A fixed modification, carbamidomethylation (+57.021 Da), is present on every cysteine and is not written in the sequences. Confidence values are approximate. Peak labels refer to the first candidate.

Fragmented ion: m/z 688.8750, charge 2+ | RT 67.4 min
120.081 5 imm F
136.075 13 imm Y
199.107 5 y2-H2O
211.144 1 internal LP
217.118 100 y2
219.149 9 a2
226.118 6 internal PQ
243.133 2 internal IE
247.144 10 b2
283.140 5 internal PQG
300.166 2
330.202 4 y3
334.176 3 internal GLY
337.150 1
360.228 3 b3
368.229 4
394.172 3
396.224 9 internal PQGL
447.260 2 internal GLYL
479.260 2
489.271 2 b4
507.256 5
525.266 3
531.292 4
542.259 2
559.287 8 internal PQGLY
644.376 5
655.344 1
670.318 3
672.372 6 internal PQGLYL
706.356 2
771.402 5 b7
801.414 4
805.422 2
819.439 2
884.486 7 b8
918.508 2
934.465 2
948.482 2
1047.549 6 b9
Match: FVIEPQGLYLPT
Probability: 99%
Runners-up: none found
Modifications: none | Elemental formula: C67H101N13O18 | Calculated monoisotopic mass: 1375.7388 Da | Precursor mass error: -2.4 ppm | Bond coverage: 7 of 11 | Neutral mass: 1375.735 Da

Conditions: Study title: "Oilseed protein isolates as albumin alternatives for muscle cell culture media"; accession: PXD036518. The sample: organism: Brassica napus; material: rapeseed protein isolate; extract: alkaline extraction, acid precipitation, soluble at pH 7.2, ultrafiltration 3 kDa. For digestion, trypsin was used. MS instrument: Orbitrap Exploris 480 | fragmentation: HCD.